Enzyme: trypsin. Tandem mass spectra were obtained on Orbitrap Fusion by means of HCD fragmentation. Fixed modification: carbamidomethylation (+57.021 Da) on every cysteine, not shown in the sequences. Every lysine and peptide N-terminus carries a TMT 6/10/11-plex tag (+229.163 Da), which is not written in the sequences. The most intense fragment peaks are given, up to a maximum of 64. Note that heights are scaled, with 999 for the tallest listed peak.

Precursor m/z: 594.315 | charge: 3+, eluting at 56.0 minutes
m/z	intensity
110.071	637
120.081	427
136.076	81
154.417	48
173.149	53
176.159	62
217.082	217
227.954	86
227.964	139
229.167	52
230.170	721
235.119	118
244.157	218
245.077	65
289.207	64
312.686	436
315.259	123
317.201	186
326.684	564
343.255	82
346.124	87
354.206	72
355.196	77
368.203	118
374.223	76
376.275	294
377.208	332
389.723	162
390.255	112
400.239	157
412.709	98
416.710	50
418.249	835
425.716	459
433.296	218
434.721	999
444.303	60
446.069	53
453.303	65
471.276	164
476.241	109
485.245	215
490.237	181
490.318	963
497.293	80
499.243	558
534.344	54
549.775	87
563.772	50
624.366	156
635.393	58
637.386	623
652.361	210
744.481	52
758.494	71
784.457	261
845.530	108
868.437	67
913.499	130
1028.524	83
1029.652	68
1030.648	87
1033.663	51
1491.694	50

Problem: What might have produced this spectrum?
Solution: STPHTDEFFGGK, probability 99%

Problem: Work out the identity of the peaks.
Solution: Imm-H (110.071), Imm-F (120.081), int(TD) (217.082), tag ion (230.170), int(PH) (235.119), int(DE) (245.077), a1 (289.207), b1 (317.201), b4(2+) (326.684), int(TDE) (346.124), b5-H2O(2+) (368.203), y1 (376.275), b5(2+) (377.208), a2 (390.255), b2-H2O (400.239), b2 (418.249), b6-H2O(2+) (425.716), y2 (433.296), b6(2+) (434.721), b7-H2O(2+) (490.237), y3 (490.318), b3-H2O (497.293), b7(2+) (499.243), b8-H2O(2+) (563.772), a4 (624.366), y4 (637.386), b4 (652.361), y5 (784.457), b6 (868.437), y6 (913.499), y7 (1028.524)

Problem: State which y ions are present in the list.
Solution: y1, y2, y3, y4, y5, y6 and y7.

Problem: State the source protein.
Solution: Nahoda protein (nahoda, Q9GP66), residues 624 to 635 (shared; other genes: 1).

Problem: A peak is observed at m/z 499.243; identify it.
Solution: The ion at m/z 499.243 is b7(2+), corresponding to the first 7 residues (STPHTDE), charge 2+.